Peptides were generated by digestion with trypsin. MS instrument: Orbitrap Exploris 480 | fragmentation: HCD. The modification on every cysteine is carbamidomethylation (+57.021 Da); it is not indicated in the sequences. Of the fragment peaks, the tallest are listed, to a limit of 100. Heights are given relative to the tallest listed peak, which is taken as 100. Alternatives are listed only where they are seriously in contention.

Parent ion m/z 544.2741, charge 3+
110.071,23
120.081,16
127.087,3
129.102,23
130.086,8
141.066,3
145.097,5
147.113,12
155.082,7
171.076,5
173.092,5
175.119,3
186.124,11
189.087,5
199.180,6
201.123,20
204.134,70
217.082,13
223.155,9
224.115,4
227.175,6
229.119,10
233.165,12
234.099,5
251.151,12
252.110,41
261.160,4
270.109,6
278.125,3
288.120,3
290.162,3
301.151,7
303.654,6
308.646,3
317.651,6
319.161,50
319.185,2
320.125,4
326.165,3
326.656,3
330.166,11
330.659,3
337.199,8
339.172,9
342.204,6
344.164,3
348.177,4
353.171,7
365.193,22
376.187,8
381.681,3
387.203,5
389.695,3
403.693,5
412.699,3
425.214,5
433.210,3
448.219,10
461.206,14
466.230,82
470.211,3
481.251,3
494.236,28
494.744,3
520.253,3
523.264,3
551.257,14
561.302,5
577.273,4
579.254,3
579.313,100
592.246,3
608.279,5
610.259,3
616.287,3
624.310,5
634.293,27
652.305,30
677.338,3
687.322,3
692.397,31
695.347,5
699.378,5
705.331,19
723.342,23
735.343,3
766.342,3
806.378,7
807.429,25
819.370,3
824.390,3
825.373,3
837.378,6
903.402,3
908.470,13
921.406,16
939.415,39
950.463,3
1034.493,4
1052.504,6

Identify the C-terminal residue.
The residue is lysine (K).

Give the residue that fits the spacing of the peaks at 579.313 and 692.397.
Difference 113.084, in line with leucine or isoleucine (L/I) (residue mass 113.084).

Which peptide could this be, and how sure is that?
GGHLEGTATDILFDGK [99%]

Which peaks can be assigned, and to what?
110.071 (immonium H), 120.081 (immonium F), 129.102 (y1-H2O), 130.086 (y1-NH3), 145.097 (int TA-CO), 147.113 (y1), 155.082 (int TA-H2O), 173.092 (int TA), 186.124 (y2-H2O), 189.087 (int TD-CO), 199.180 (int IL-CO), 201.123 (int DI-CO), 204.134 (y2), 217.082 (int TD), 223.155 (int HL-CO), 224.115 (a3), 227.175 (int IL), 229.119 (int DI), 233.165 (int LF-CO), 234.099 (b3-H2O), 251.151 (int HL), 252.110 (b3), 261.160 (int LF), 270.109 (int EGT-H2O), 288.120 (int EGT), 290.162 (y5^2), 301.151 (y3-H2O), 317.651 (b7-H2O^2), 319.161 (y3), 320.125 (int FDG), 326.656 (b7^2), 330.166 (int TDI), 337.199 (a4), 342.204 (int DIL), 353.171 (b8-H2O^2), 365.193 (b4), 376.187 (int LFD), 403.693 (b9-H2O^2), 412.699 (b9^2), 433.210 (int LFDG), 448.219 (y4-H2O), 461.206 (b10-H2O^2), 466.230 (y4), 470.211 (b10^2), 481.251 (y9-H2O^2), 494.236 (b5), 523.264 (a6), 551.257 (b6), 561.302 (y5-H2O), 579.313 (y5), 624.310 (a7), 634.293 (b7-H2O), 652.305 (b7), 692.397 (y6), 695.347 (a8), 705.331 (b8-H2O), 723.342 (b8), 806.378 (b9-H2O), 807.429 (y7), 824.390 (b9), 908.470 (y8), 921.406 (b10-H2O), 939.415 (b10), 1034.493 (b11-H2O), 1052.504 (b11)

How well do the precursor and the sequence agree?
Theoretical m/z 544.2739; mass error +0.4 ppm.

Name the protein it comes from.
Hydroxymethylpyrimidine/phosphomethylpyrimidine kinase (thiD, A0A857DEW5), residues 174 to 189.

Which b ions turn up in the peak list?
b3, b4, b5, b6, b7, b8, b9, b10 and b11.